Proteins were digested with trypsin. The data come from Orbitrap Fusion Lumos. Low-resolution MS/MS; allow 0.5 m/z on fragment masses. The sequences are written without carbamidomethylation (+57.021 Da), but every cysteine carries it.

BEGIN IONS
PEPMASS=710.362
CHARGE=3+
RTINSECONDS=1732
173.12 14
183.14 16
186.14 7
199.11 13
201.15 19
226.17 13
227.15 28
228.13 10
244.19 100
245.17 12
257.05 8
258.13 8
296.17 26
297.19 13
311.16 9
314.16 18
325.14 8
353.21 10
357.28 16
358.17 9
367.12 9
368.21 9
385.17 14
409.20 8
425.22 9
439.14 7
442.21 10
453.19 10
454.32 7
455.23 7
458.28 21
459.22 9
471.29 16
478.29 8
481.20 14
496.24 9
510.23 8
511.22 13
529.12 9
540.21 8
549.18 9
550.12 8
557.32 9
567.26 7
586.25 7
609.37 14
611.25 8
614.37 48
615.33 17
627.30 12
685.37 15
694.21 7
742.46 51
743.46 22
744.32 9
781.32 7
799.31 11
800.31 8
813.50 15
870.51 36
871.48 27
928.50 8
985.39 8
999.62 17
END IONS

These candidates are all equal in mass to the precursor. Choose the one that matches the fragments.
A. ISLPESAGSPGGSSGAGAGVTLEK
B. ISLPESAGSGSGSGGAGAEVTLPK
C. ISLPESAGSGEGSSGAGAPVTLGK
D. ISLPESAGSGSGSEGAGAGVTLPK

D, i.e. ISLPESAGSGSGSEGAGAGVTLPK.

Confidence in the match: 0.99
Fragment assignments: {"a2": 173.12, "b2-H2O": 183.14, "b2": 201.15, "y2-H2O": 226.17, "y2-NH3": 227.15, "y2": 244.19, "b3-H2O": 296.17, "b3": 314.16, "y3": 357.28, "y4": 458.28, "y4 M+1": 459.22, "y5": 557.32, "b6-H2O": 609.37, "y6": 614.37, "y6 M+1": 615.33, "b6": 627.30, "y7 or b16-H2O^2": 685.37, "b16^2": 694.21, "y8": 742.46, "y8 M+1": 743.46, "y9": 813.50, "y10": 870.51, "y11": 999.62}